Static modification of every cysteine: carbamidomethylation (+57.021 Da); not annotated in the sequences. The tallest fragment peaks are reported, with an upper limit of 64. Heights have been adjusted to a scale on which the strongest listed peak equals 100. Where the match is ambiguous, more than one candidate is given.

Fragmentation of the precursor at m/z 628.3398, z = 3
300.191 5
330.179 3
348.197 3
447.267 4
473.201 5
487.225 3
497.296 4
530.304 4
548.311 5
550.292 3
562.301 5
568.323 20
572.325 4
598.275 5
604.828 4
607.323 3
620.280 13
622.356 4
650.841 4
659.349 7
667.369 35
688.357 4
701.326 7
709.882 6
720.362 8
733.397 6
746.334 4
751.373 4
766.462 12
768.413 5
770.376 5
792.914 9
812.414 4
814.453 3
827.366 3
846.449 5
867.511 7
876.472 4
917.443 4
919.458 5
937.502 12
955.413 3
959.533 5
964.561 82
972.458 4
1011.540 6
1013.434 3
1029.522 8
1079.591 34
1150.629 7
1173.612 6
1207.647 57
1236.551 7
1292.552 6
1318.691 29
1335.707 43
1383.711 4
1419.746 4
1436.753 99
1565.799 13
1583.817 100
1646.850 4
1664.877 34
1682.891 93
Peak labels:
1583.82  y15
1436.75  y14
1682.89  y16
964.56  y9
1207.65  y12
1335.71  y13
1664.88  y16-H2O
1079.59  y10
1318.69  y13-NH3
568.32  y5
1565.80  y15-H2O
766.46  y7
659.35  b6-NH3
1150.63  y11
867.51  y8
709.88  y14-H2O^2
733.40  b7
548.31  b5
300.19  b3
919.46  b9
530.30  b5-H2O
1419.75  y14-NH3
447.27  b4
Proposed peptides: {"TVVFTQGADPTVVVHQGK": "very high"}
Chemical formula: C84H135N23O26 | Share of listed intensity explained: 74% | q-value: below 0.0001 | Measured neutral mass: 1881.998 Da | Stretches of unproven order: T1-V2, V14-K18

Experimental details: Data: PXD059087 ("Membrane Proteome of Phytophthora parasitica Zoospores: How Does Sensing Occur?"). The sample under study is from Phytophthora nicotianae. Recorded for this sample: material: zoospore flagella membrane fraction; time: zoospore stage; medium: V8 liquid medium, then 2% water agar for 7 days, zoospores released in water; extract: membrane-enriched (Mem-PER), SDS-PAGE gel band in-gel tryptic digest. Protease for the digest: trypsin. Instrument for these spectra: timsTOF Pro.